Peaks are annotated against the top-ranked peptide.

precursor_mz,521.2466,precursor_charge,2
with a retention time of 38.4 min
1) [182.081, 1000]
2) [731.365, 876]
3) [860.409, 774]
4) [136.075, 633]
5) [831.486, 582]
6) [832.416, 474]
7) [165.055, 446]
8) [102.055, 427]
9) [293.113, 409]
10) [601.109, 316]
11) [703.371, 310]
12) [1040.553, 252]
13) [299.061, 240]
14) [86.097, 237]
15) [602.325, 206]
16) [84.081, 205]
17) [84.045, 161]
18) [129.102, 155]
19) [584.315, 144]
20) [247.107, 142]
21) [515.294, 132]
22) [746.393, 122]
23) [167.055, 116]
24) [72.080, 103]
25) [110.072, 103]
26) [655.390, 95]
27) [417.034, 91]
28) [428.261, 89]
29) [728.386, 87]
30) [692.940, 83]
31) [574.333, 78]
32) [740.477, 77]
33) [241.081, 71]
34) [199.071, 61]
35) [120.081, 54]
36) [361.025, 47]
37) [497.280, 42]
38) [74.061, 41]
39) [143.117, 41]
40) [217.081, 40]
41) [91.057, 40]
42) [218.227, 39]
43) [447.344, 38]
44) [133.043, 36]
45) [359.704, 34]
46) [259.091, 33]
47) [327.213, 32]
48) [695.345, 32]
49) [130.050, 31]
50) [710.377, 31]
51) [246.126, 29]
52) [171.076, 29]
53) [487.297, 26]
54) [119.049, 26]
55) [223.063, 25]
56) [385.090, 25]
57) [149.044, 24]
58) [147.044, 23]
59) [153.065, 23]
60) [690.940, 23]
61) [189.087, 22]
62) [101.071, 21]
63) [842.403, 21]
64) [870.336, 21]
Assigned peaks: 182.081 y1+, 731.365 b7+, 860.409 b8+, 136.075 imm. Y, 832.416 a8+, 102.055 imm. E, 293.113 y2-H2O+, 703.371 a7+, 86.097 imm. L/I, 602.325 b6+, 84.045 imm. E-H2O, 584.315 b6-H2O+, 515.294 b5+, 428.261 b4+, 574.333 a6+, 241.081 internal EE-H2O, 199.071 internal SE-H2O, 497.280 b5-H2O+, 74.061 imm. T, 217.081 internal SE, 259.091 internal EE, 327.213 b3+, 171.076 internal TS-H2O, 487.297 a5+, 189.087 internal TS, 842.403 b8-H2O+
Assignment: RGITSSEEY, 99%
Modified residues: none
Chemical formula: C43H68N12O18
Theoretical neutral mass: 1040.4775 Da
Backbone bonds with an ion: 6 of 8
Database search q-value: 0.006
Organism: Homo sapiens
Precursor neutral mass: 1040.479 Da

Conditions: The sample was sourced from Homo sapiens. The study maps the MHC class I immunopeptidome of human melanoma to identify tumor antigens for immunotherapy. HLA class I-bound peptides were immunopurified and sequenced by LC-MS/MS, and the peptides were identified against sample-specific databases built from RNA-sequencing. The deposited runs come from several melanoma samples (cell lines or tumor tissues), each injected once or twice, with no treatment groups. Tissue or cell lysis in CHAPS buffer, MHC I immunoprecipitation with W6/32 antibody beads, acid elution, C18 stage-tip peptide isolation; nanoLC-MS/MS on Orbitrap (Q Exactive HF / HF-X), positive mode, data-dependent acquisition. Recorded for this sample: extract: MHC class I immunoprecipitated peptides. The peptides under study were measured in the absence of a protease digestion step.